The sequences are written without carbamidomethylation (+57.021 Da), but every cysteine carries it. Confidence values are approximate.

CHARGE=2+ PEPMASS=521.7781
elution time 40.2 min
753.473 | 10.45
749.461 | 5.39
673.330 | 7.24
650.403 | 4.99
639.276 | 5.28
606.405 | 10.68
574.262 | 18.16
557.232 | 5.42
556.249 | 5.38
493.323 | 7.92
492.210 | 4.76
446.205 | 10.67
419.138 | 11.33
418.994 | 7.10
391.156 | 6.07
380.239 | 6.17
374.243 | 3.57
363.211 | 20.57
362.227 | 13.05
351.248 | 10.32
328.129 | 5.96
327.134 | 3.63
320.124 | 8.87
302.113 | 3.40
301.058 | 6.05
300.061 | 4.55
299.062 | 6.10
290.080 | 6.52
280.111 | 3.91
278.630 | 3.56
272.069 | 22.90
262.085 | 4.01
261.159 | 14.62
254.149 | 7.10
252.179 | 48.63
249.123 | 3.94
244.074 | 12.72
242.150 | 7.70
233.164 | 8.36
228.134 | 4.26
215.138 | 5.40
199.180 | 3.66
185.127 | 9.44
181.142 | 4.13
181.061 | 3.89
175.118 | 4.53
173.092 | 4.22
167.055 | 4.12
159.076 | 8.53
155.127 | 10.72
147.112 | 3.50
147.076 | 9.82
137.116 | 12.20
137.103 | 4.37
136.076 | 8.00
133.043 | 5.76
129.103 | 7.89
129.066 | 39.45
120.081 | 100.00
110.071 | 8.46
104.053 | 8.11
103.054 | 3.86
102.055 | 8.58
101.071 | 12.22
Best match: ECFLIQPK[Label:13C(6)15N(2)], probability 99%
PTMs: a heavy SILAC label on K8; Calculated monoisotopic mass: 1041.5409 Da; Precursor mass error: +0.8 ppm; Protein match: Protein CMSS1 (CMSS1, Q9BQ75); Measured neutral mass: 1041.542 Da
Peak assignments:
101.071,imm. Q
102.055,a1+
120.081,imm. F
133.043,imm. C(cam)
137.116,y1-H2O+
155.127,y1+
233.164,int FL-CO
242.150,int IQ
252.179,y2+
261.159,int FL
262.085,a2+
272.069,b2-H2O+
290.080,b2+
362.227,y3-H2O+
363.211,y3-NH3+
374.243,int FLI
380.239,y3+
419.138,b3-H2O+
493.323,y4+
606.405,y5+
753.473,y6+

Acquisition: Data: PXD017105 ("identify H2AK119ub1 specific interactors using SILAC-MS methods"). The sample analysed here came from Homo sapiens. Conditions of this sample: strain: HEK293T; material: nuclear extract pull-down; extract: mononucleosome pull-down, in-gel digest; bait: H2AK119ub1 mononucleosome and unmodified H2A mononucleosome mixed. Digestion protease: trypsin. Peptides were fragmented with HCD and the spectra were recorded on Q Exactive.